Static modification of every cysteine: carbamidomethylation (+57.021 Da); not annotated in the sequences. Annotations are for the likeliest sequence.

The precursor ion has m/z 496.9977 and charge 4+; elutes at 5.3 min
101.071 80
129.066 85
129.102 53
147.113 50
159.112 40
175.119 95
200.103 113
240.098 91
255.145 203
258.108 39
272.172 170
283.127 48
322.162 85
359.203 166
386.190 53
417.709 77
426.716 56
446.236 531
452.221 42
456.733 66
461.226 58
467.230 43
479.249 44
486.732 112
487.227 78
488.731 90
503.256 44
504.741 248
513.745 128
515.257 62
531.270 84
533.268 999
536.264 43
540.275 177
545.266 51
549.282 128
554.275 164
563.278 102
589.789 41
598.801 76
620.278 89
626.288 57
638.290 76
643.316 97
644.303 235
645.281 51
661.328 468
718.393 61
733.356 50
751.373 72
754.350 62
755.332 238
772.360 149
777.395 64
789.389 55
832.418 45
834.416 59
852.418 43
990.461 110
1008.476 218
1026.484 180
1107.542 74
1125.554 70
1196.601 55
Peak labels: 175.119 [y1 +R], 272.172 [y2 +P], 359.203 [y3 +S], 446.236 [y4 +S], 533.268 [y5 +S], 661.328 [y6 +Q], 789.389 [y7 +Q], 638.290 [b4], 751.373 [b5 +I], 852.418 [b6 +T], 426.716 [b6(2+)], 1026.484 [b8 +SS], 513.745 [b8(2+)], 1125.554 [b9 +V], 563.278 [b9(2+)], 1196.601 [b10 +A], 598.801 [b10(2+)], 255.145 [y2-NH3], 515.257 [y5-H2O], 643.316 [y6-H2O], 644.303 [y6-NH3], 322.162 [y6-H2O(2+)], 772.360 [y7-NH3], 386.190 [y7-H2O(2+)], 620.278 [b4-H2O], 733.356 [b5-H2O], 834.416 [b6-H2O], 417.709 [b6-H2O(2+)], 461.226 [b7-H2O(2+)], 1008.476 [b8-H2O], 504.741 [b8-H2O(2+)], 1107.542 [b9-H2O], 554.275 [b9-H2O(2+)], 589.789 [b10-H2O(2+)], 200.103 [internal AQ], 101.071 [immonium Q]
Sequence: EK(+114.04)EHITSSVAQQSSSPR, probability 0.99
Modifications: a diglycine remnant of ubiquitin on K2
Bonds covered: 12 of 16
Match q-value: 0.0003
From protein: Sodium-dependent phosphate transport protein 3 (Slc17a2, Q5SZA1)
Protein's organism: Mus musculus
Order not fixed by the main ion series: E1-H4

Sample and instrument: Sampled organism(s): Mus musculus. Enzyme: trypsin. The peptide ions were fragmented by HCD; the mass spectrometer was Orbitrap Fusion.